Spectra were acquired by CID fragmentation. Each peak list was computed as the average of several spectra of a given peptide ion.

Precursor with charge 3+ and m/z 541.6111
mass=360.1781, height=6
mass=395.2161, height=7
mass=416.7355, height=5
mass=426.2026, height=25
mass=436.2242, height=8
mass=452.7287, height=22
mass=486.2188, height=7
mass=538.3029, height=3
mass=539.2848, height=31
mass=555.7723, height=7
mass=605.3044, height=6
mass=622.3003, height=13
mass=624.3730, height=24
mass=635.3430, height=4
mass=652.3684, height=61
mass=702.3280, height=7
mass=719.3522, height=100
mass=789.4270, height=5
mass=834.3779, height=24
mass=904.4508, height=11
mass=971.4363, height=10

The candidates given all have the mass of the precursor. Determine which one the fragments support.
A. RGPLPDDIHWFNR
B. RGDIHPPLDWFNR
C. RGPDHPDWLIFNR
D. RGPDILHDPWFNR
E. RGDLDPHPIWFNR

Answer: D, RGPDILHDPWFNR. Series b and y, matched ions: 2 for A, 2 for B, 2 for C, 14 for D and 3 for E.

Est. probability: 0.99
Peak assignments: y5 2+ = 360.18; b7 2+ = 395.22; b4 = 426.20; y3 = 436.22; b8 2+ = 452.73; y7 2+ = 486.22; b5 = 539.28; y4 = 622.30; a6 = 624.37; b6-NH3 = 635.34; b6 = 652.37; y5-NH3 = 702.33; y5 = 719.35; b7 = 789.43; y6 = 834.38; b8 = 904.45; y7 = 971.44